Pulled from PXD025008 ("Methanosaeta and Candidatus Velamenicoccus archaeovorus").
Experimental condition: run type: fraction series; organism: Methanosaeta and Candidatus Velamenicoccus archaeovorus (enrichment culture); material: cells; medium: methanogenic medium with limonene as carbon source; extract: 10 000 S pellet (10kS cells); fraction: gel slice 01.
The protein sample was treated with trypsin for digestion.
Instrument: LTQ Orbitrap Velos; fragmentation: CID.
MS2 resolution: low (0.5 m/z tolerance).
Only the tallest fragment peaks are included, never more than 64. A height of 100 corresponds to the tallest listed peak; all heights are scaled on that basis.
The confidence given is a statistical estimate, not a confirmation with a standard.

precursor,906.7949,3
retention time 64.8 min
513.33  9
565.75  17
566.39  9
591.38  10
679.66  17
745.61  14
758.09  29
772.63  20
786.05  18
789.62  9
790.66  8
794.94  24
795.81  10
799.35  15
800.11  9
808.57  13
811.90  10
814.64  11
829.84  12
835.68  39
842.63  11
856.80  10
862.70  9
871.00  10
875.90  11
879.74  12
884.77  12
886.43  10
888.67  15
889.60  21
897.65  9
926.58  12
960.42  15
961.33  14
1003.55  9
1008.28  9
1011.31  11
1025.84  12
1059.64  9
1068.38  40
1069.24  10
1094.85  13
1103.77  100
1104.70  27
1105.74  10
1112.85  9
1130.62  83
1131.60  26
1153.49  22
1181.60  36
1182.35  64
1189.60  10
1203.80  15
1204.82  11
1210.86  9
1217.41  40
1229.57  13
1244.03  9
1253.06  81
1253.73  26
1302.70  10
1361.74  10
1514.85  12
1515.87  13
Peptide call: TIAAGVANTGGYVWKVPDDVLGGGDGTK
Confidence: 0.99
Mass error: -1.2 ppm | Explained intensity: 54% | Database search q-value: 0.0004 | Residues whose order the peaks leave open: T1-I2, G10-V13, P17-V20, G22-K28
Fragment ions:
* 513.33 = b6
* 591.38 = y7
* 679.66 = y14 2+
* 745.61 = b15 2+
* 772.63 = y15 2+
* 786.05 = b16-H2O 2+
* 794.94 = b16 2+
* 799.35 = b9
* 811.90 = y25 3+
* 835.68 = y26 3+
* 960.42 = y19 2+
* 1008.28 = b20 2+
* 1011.31 = y20 2+
* 1068.38 = y21 2+
* 1103.77 = y22 2+
* 1130.62 = y12
* 1131.60 = y12 13C
* 1153.49 = y23 2+
* 1181.60 = y24 2+
* 1217.41 = y25 2+
* 1229.57 = y13
* 1253.06 = y26 2+
* 1361.74 = b14